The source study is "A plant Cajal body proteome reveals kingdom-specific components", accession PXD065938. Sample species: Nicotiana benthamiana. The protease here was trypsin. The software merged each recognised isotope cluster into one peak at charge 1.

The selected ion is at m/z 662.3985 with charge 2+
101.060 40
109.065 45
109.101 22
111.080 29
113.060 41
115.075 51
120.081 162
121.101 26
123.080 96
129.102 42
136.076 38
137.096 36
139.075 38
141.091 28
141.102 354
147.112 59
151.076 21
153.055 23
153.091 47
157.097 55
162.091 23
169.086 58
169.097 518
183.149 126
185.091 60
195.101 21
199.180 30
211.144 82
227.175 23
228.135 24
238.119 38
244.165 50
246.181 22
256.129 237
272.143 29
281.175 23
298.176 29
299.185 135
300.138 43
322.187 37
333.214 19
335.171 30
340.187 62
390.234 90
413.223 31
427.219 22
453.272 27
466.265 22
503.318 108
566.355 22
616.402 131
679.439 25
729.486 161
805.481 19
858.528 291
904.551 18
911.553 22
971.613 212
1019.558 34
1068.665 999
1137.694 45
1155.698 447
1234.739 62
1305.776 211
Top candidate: [Delta:H(2)C(2)]-AASPLELLLGSVK
Match probability: 75%
Precursor neutral mass: 1322.782 Da
What each peak is: [(129.102, "y1-H2O"), (141.102, "a2"), (147.112, "y1"), (157.097, "int SP-CO"), (169.097, "b2"), (183.149, "int PL-CO"), (185.091, "int SP"), (199.180, "int LL-CO"), (211.144, "int PL"), (227.175, "int LL"), (228.135, "a3"), (238.119, "b3-H2O"), (246.181, "y2"), (256.129, "b3"), (298.176, "int SPL"), (333.214, "y3"), (335.171, "b4-H2O"), (340.187, "int PLE"), (390.234, "y4"), (427.219, "int SPLE"), (453.272, "int PLEL"), (466.265, "b5"), (503.318, "y5"), (566.355, "int PLELL"), (616.402, "y6"), (679.439, "int PLELLL"), (729.486, "y7"), (858.528, "y8"), (971.613, "y9"), (1068.665, "y10"), (1137.694, "y11-H2O"), (1155.698, "y11")]